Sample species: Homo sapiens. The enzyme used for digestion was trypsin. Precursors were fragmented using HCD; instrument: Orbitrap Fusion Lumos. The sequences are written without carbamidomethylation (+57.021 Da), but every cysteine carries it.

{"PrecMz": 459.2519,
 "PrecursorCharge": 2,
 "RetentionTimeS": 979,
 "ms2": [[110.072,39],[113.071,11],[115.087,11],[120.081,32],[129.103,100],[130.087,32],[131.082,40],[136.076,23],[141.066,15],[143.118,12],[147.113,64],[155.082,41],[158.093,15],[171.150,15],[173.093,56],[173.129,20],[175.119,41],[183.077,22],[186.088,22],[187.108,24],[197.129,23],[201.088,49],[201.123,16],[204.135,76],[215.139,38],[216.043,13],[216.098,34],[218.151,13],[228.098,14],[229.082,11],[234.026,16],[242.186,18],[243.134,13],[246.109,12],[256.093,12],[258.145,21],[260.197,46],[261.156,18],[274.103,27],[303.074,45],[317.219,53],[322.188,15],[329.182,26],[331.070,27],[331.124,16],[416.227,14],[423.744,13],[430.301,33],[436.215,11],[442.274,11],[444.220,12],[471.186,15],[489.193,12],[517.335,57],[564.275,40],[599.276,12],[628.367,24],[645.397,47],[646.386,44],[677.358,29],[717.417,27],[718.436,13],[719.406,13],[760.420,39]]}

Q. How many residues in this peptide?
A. 9 residues long.

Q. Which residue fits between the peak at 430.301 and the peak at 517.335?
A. Peak-to-peak difference 87.034; matches serine (S), residue mass 87.032.

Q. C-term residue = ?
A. That is lysine (K).

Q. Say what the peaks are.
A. 129.103 is y1-H2O | 130.087 is y1-NH3 | 147.113 is y1 | 173.093 is a2 | 183.077 is b2-H2O | 201.088 is b2 | 242.186 is y2-H2O | 256.093 is internal ESG-H2O | 258.145 is internal SGI | 260.197 is y2 | 274.103 is internal ESG | 430.301 is y4 | 517.335 is y5 | 628.367 is y6-H2O | 717.417 is y7

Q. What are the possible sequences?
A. EAAESGIIK, 99%

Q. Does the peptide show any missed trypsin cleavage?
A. None were missed.

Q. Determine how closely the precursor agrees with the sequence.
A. The deviation from the calculated m/z of 459.2506 is +2.9 ppm.